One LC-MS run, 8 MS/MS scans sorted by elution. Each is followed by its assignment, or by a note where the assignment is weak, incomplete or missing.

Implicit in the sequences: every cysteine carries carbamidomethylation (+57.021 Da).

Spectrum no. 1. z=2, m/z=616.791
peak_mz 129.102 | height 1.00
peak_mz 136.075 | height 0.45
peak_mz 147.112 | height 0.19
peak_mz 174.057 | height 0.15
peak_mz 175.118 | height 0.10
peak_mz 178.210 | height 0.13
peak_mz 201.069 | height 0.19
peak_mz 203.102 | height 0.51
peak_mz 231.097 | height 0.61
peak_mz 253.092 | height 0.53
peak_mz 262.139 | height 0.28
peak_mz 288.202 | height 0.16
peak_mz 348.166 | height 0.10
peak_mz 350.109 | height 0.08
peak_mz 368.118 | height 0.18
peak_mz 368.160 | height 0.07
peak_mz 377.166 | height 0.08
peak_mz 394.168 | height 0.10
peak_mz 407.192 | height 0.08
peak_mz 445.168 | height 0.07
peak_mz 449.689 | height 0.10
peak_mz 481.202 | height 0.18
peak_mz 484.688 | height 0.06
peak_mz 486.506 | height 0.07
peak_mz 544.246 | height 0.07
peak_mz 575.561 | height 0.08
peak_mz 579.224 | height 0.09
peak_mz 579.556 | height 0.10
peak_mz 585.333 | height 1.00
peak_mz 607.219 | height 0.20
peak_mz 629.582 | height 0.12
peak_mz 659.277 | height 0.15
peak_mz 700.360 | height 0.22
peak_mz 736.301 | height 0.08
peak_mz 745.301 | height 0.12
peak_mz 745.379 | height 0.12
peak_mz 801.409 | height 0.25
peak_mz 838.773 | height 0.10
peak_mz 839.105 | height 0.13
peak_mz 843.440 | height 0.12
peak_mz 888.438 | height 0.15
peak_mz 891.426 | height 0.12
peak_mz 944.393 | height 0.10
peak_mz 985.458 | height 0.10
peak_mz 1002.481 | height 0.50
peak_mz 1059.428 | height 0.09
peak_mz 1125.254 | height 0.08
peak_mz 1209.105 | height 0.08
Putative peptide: TENSTDPAELR [very strong]
Labelled peaks:
- 175.118: y1
- 288.202: y2
- 585.333: y5
- 700.360: y6
- 801.409: y7
- 888.438: y8
- 1002.481: y9
- 231.097: b2
- 745.301: b7
- 985.458: y9-NH3
- 203.102: a2

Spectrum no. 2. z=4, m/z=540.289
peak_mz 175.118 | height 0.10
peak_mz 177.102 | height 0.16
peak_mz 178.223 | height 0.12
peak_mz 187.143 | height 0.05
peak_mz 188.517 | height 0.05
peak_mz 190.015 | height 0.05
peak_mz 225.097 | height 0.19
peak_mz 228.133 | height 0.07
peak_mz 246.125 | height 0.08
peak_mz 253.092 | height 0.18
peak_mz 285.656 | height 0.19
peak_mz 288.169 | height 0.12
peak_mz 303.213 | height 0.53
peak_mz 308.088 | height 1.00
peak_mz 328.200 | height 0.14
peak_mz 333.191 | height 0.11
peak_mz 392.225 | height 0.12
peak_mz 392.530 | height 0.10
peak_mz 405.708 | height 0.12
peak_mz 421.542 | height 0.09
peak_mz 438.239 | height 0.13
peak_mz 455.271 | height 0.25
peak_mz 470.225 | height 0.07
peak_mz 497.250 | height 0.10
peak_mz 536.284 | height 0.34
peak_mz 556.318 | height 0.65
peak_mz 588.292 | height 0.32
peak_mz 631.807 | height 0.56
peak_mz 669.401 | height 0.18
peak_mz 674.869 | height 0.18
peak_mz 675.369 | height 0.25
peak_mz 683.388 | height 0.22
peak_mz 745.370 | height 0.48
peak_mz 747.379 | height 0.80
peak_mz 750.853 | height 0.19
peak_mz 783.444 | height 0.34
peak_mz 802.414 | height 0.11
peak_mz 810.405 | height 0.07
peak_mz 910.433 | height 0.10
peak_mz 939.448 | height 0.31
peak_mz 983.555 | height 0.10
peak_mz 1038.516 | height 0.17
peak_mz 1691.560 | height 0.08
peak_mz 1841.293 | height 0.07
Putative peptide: QRGITINISHVEYQTDKR [very strong]
Labelled peaks:
- 175.118: y1
- 303.213: y2
- 810.405: y6
- 405.708: y6++
- 939.448: y7
- 470.225: y7++
- 1038.516: y8
- 588.292: y9++
- 392.530: y9+++
- 631.807: y10++
- 421.542: y10+++
- 745.370: y12++
- 497.250: y12+++
- 455.271: b4
- 556.318: b5
- 669.401: b6
- 783.444: b7
- 392.225: b7++
- 983.555: b9
- 674.869: b12++
- 438.239: b4-NH3
- 225.097: internal SH
- 228.133: internal IN
- 675.369: b12++ M+1

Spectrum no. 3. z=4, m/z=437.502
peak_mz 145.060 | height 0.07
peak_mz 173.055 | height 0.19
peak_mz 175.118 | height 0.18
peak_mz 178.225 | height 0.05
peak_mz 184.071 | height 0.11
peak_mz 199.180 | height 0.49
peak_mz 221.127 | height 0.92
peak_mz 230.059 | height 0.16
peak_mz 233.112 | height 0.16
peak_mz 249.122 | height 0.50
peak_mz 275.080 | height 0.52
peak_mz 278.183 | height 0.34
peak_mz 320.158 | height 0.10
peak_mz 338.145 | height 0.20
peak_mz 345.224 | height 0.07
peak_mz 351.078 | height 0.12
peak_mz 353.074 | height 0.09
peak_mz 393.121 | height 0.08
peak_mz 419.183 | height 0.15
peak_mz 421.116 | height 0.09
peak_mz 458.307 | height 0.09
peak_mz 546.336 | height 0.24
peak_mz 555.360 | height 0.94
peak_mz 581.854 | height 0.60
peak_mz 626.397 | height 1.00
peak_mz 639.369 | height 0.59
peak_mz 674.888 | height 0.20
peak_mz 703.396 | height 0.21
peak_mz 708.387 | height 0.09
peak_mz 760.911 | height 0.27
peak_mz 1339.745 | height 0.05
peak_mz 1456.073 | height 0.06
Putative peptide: LIDGADAGRFLTTIKR [strong]
Labelled peaks:
- 175.118: y1
- 546.336: y9++
- 581.854: y10++
- 639.369: y11++
- 674.888: y12++
- 703.396: y13++
- 760.911: y14++
- 199.180: a2

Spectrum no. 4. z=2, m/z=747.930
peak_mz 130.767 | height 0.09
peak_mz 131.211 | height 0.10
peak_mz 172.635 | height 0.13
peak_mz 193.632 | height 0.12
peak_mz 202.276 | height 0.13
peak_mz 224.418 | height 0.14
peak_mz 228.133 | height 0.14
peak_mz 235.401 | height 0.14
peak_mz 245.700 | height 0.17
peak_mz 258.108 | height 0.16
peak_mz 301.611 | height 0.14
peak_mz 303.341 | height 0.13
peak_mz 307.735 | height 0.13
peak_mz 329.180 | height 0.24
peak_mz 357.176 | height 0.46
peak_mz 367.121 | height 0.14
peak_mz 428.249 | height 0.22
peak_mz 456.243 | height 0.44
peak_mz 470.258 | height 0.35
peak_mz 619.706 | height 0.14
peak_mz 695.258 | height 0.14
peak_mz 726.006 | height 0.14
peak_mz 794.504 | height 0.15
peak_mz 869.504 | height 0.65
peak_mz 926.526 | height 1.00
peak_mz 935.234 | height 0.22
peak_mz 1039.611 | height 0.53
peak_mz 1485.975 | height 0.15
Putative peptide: VGAEVIGPGLAELAAK [strong]
Labelled peaks:
- 869.504: y9
- 926.526: y10
- 1039.611: y11
- 228.133: b3
- 357.176: b4
- 456.243: b5
- 329.180: a4
- 428.249: a5
- 258.108: internal GAE

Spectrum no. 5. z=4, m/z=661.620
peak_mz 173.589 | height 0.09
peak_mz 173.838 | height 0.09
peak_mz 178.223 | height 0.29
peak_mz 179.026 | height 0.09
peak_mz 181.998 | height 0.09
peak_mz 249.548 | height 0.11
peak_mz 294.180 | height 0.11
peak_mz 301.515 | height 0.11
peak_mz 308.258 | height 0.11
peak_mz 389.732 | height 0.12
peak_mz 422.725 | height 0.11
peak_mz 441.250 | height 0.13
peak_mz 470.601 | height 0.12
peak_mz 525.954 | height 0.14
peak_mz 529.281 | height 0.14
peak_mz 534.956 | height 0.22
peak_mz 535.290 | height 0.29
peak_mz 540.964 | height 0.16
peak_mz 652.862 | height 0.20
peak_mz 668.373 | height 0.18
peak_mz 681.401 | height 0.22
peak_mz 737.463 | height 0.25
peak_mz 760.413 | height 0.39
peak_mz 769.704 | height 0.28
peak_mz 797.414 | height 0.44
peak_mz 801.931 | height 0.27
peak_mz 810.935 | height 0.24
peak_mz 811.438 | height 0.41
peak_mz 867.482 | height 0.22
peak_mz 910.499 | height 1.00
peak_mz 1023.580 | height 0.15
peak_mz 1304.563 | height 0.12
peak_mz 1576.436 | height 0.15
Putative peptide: KLRPGEPPTKESAQTLLENLFFK [strong]
Labelled peaks:
- 294.180: y2
- 441.250: y3
- 668.373: y5
- 797.414: y6
- 910.499: y7
- 1023.580: y8
- 681.401: b6
- 389.732: b7++
- 760.413: b14++
- 810.935: b15++
- 540.964: b15+++
- 867.482: b16++
- 801.931: b15-H2O++
- 811.438: b15++ M+1

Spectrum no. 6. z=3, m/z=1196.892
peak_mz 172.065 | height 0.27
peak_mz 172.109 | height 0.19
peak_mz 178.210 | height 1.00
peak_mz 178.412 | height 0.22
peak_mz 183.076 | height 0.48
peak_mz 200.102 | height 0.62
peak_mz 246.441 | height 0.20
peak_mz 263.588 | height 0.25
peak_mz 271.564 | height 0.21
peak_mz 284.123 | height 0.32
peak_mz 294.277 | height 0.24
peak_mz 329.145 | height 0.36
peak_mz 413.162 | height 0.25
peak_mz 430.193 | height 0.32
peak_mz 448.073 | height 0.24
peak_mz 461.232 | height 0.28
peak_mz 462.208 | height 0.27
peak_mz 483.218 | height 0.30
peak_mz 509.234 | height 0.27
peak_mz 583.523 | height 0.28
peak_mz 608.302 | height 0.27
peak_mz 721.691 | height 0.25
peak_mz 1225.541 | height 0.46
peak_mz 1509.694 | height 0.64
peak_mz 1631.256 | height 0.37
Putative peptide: AQETAAPIAESHGLSIDTDDDLIESWNTFEGQK [weak]
Labelled peaks:
- 461.232: y4
- 608.302: y5
- 1225.541: y10
- 200.102: b2
- 329.145: b3
- 430.193: b4
- 183.076: b2-NH3
- 413.162: b4-NH3
- 483.218: b5-H2O
- 172.109: a2

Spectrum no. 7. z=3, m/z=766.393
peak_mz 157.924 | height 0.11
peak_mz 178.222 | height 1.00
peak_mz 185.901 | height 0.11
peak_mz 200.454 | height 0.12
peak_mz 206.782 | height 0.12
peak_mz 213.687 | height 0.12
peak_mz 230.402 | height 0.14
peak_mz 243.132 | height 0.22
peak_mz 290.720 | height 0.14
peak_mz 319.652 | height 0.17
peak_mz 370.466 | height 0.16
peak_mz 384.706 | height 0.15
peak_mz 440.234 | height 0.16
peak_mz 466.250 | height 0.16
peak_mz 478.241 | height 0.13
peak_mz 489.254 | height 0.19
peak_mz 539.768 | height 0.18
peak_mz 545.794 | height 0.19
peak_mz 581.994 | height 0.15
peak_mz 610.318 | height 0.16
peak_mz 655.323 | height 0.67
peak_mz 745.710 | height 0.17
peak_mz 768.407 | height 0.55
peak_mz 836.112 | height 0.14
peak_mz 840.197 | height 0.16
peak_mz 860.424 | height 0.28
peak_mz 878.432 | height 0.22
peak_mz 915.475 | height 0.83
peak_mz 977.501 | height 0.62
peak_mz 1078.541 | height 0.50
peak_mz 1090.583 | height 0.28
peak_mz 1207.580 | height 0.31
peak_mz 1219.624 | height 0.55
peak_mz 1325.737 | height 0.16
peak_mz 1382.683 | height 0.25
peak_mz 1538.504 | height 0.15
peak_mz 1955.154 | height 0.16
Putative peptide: SSFREGLTVLEYFINTHGAR [strong]
Labelled peaks:
- 440.234: y4
- 655.323: y6
- 768.407: y7
- 384.706: y7++
- 915.475: y8
- 1078.541: y9
- 539.768: y9++
- 1207.580: y10
- 478.241: b4
- 878.432: b8
- 977.501: b9
- 489.254: b9++
- 1090.583: b10
- 545.794: b10++
- 1219.624: b11
- 610.318: b11++
- 1382.683: b12
- 319.652: y6-NH3++
- 860.424: b8-H2O
- 243.132: internal LE

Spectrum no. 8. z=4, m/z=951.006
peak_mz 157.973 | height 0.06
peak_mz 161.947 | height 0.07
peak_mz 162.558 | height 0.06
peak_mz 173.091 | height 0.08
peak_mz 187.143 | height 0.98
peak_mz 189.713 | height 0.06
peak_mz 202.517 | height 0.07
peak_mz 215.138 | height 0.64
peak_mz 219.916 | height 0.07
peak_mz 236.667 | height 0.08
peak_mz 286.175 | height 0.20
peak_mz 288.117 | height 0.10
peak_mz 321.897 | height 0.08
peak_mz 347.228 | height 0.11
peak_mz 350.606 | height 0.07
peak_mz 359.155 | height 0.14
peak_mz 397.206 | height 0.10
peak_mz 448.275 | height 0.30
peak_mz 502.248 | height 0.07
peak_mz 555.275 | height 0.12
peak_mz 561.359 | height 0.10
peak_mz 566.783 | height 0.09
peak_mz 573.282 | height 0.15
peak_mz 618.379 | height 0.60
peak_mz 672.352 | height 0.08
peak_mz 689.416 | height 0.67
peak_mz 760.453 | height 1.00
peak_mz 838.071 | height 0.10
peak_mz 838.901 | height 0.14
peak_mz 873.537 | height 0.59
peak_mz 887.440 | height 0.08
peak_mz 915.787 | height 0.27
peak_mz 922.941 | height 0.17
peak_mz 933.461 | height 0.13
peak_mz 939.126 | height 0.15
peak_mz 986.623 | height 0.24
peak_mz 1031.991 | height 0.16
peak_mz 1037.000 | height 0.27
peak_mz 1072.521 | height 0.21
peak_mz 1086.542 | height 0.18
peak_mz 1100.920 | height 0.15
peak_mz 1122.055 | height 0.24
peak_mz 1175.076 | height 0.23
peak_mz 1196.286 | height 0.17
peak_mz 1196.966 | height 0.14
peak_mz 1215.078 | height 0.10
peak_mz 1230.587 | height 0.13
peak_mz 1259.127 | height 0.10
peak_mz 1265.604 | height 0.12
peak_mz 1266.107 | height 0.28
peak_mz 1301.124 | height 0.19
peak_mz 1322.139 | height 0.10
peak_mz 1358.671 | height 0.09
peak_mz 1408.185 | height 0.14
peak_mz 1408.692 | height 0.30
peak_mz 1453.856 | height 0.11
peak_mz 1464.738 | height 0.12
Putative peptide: TLATDAVDANGNVIIERGHDLGDPAIDALLAAGITTVK [strong]
Labelled peaks:
- 347.228: y3
- 448.275: y4
- 561.359: y5
- 618.379: y6
- 689.416: y7
- 760.453: y8
- 873.537: y9
- 986.623: y10
- 1453.856: y15
- 1196.286: y36+++
- 215.138: b2
- 286.175: b3
- 502.248: b5
- 573.282: b6
- 672.352: b7
- 1408.185: b28++
- 939.126: b28+++
- 1464.738: b29++
- 555.275: b6-H2O
- 187.143: a2
- 173.091: internal AT
- 288.117: internal ATD
- 359.155: internal ATDA
- 397.206: internal DPAI
- 1408.692: b28++ M+1

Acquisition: This sample is of Mycolicibacterium smegmatis origin. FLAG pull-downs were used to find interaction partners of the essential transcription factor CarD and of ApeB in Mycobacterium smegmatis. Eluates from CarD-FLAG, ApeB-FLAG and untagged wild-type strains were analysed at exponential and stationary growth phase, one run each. Experimental condition: material: cells; genotype: CarD-FLAG; treatment: anhydrotetracycline induction; dose: 1 ng/mL anhydrotetracycline; time: stationary phase (24 h); medium: Middlebrook 7H9 with 0.2% glycerol and 0.05% Tween 80; extract: anti-FLAG immunoprecipitation eluate. Digested with trypsin. The mass spectrometer used was Orbitrap Fusion Lumos, with HCD as the fragmentation method.